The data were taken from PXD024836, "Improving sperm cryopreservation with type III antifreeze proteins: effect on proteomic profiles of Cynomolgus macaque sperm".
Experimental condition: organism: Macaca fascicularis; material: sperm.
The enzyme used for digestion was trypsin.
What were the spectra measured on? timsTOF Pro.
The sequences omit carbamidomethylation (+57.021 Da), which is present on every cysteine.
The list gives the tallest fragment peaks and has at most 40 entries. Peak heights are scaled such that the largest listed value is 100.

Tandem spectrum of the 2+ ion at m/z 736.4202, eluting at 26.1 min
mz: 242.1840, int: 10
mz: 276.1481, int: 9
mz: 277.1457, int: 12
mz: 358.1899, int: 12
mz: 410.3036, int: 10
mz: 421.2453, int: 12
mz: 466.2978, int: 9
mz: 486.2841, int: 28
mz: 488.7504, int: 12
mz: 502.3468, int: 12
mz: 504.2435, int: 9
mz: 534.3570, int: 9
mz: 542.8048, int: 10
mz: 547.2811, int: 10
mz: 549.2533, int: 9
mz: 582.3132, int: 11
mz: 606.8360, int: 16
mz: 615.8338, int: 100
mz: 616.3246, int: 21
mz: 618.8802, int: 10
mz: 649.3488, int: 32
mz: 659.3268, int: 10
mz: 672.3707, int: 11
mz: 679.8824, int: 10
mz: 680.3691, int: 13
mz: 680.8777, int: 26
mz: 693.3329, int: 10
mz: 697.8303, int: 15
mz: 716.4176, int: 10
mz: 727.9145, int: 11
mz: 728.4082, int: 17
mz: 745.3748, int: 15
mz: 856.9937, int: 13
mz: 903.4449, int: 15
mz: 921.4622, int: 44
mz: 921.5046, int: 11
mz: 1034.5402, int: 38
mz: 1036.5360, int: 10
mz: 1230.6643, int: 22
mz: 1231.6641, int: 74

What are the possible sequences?
* LKPVIGSQYPLEK: confident, 99%

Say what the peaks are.
y4 486.2841 | y5 649.3488 | y8 921.4622 | y9 1034.5402 | y11 1230.6643 | y11++ 615.8338 | y12++ 679.8824 | b2 242.1840 | y8-H2O 903.4449 | y11-H2O++ 606.8360 | b5-NH3 534.3570 | precursor-NH3++ 727.9145